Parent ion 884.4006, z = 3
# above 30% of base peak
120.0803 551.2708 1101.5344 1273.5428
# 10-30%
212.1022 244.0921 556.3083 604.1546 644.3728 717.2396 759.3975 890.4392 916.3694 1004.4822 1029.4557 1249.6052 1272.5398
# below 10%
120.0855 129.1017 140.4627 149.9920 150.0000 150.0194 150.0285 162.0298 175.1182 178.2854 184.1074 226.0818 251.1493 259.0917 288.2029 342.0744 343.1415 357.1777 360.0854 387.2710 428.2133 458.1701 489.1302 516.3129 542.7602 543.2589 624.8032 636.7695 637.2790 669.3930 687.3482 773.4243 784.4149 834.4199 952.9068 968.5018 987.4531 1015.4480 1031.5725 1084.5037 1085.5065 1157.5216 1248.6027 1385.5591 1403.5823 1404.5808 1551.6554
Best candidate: C[Pyro-carbamidomethyl]SEEDLKAIQDMFPNMDQEVIR [70%]
Identified fragments: 120.0803 [imm. F]; 175.1182 [y(1)]; 184.1074 [internal PN-CO]; 212.1022 [internal PN]; 244.0921 [internal QD]; 259.0917 [internal EE]; 288.2029 [y(2)]; 342.0744 [b(3)-H2O]; 343.1415 [internal PNM]; 357.1777 [internal IQD]; 360.0854 [b(3)]; 387.2710 [y(3)]; 428.2133 [internal AIQD]; 458.1701 [internal PNMD]; 489.1302 [b(4)]; 516.3129 [y(4)]; 542.7602 [y(9)-NH3^2]; 543.2589 [y(9)-NH3^2 isotope]; 551.2708 [y(9)^2]; 604.1546 [b(5)]; 624.8032 [y(10)^2]; 636.7695 [b(11)^2]; 644.3728 [y(5)]; 717.2396 [b(6)]; 759.3975 [y(6)]; 890.4392 [y(7)]; 916.3694 [b(8)]; 987.4531 [y(8)-NH3]; 1004.4822 [y(8)]; 1029.4557 [b(9)]; 1084.5037 [y(9)-NH3]; 1101.5344 [y(9)]; 1157.5216 [b(10)]; 1248.6027 [y(10)]; 1249.6052 [y(10) isotope]; 1272.5398 [b(11)]; 1273.5428 [b(11) isotope]; 1385.5591 [b(12)-H2O]; 1403.5823 [b(12)]; 1404.5808 [b(12) isotope]

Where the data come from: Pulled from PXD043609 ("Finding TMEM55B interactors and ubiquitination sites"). Species sampled: Homo sapiens. Experimental condition: strain: U2OS; material: cells; genotype: overexpression of TMEM55B-GFP; extract: GFP immunoprecipitation, gel bands. The protease here was trypsin. Mass spectrometer: Orbitrap Fusion Lumos. Fragmentation method: HCD.